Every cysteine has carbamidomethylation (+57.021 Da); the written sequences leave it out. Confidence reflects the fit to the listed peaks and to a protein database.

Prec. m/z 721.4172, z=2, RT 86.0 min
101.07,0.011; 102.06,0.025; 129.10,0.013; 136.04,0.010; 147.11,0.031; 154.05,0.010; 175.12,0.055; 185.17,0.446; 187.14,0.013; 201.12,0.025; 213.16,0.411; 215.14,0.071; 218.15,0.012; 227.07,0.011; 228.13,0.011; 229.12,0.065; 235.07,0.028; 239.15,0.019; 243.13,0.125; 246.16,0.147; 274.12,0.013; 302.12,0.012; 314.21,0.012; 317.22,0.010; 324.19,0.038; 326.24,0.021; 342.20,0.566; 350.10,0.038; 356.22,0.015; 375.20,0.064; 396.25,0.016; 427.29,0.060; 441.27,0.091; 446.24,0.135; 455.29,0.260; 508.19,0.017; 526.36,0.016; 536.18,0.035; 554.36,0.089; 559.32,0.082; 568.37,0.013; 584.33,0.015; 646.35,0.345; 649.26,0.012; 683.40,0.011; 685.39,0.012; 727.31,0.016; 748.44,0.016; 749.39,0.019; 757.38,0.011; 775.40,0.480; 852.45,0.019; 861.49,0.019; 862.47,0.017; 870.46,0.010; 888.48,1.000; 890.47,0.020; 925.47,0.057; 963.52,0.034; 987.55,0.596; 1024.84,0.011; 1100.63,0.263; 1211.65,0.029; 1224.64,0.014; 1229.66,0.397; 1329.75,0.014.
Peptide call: IVELVLESLAEAR, 99%
Modified residues: none
Molecular formula: C64H112N16O21
Precursor error: +0.7 ppm
Share of listed intensity explained: 89%
Bond coverage: 11 of 12
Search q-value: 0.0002
From protein: Male fertility factor kl5 (kl-5, Q5LJN5)
Position in protein: 280-292
Protein's organism: Drosophila melanogaster
Precursor neutral mass: 1440.820 Da
Peak annotations: 175.12 = y1, 246.16 = y2, 375.20 = y3, 446.24 = y4, 559.32 = y5, 646.35 = y6, 775.40 = y7, 888.48 = y8, 987.55 = y9, 1100.63 = y10, 1229.66 = y11, 213.16 = b2, 342.20 = b3, 455.29 = b4, 554.36 = b5, 757.38 = y7-18, 870.46 = y8-18, 1211.65 = y11-18, 324.19 = b3-18, 185.17 = a2, 314.21 = a3, 427.29 = a4, 526.36 = a5, 201.12 = int. SL, 215.14 = int. EL-28, 243.13 = int. EL, 326.24 = int. LVL, 441.27 = int. VELV, 102.06 = Imm-E

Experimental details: Sample source (organism): Drosophila melanogaster. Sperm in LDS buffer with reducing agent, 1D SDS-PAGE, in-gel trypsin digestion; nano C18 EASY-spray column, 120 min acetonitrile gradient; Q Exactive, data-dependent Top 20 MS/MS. Proteins were subjected to digestion with trypsin. Acquired on Q Exactive.